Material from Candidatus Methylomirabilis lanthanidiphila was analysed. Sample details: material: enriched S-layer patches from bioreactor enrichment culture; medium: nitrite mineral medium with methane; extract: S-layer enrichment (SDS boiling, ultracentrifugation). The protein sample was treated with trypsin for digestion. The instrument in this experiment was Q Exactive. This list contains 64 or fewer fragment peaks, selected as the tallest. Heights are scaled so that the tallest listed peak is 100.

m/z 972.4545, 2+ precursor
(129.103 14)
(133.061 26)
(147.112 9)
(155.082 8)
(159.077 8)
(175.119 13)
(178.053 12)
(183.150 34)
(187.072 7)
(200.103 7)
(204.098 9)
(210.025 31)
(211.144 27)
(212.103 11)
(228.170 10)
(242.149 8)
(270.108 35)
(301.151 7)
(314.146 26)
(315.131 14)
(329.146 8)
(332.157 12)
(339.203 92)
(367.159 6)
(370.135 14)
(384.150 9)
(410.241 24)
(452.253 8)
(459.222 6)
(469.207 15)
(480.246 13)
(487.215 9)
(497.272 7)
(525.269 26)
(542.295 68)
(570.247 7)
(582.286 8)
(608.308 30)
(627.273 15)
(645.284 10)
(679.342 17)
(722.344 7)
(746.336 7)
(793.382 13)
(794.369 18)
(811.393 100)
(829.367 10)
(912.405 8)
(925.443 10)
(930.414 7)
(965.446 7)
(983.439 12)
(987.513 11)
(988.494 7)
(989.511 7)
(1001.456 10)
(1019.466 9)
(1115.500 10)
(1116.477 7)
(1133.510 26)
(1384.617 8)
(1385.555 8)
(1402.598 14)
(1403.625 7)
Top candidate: SADGGVSATTTANPGDPLQAN, 99%
Chemical formula: C78H126N24O34
Calculated monoisotopic mass: 1942.8868 Da
Error: +3.9 ppm
Explained intensity: 79%
Protein match: IPTL-CTERM protein sorting domain-containing protein (MELA_00855, A0A564ZIL9)
Location: 74-94
Species: Candidatus Methylomirabilis
Measured neutral mass: 1942.894 Da
Cleavage: one end was not made by the enzyme
Order not shown by the fragments: S1-A2, D3-V6, S7-A8, T10-A12, P14-D16, P17-L18
Annotated peaks:
133.061: y1
204.098: y2
332.157: y3
542.295: y5
811.393: y8
925.443: y9
159.077: b2
487.215: b6
645.284: b8
746.336: b9
1019.466: b12
1133.510: b13
1402.598: b16
187.072: y2-NH3
314.146: y3-H2O
315.131: y3-NH3
525.269: y5-NH3
793.382: y8-H2O
794.369: y8-NH3
370.135: b5-H2O
469.207: b6-H2O
627.273: b8-H2O
829.367: b10-H2O
930.414: b11-H2O
1001.456: b12-H2O
1115.500: b13-H2O
1116.477: b13-NH3
459.222: a6
155.082: internal PG
183.150: internal PL-CO
200.103: internal QA
211.144: internal PL
212.103: internal NP
242.149: internal LQ
270.108: internal PGD
301.151: internal GGVS
329.146: internal DGGV
339.203: internal PLQ
367.159: internal PGDP
384.150: internal NPGD
410.241: internal PLQA
480.246: internal PGDPL
608.308: internal PGDPLQ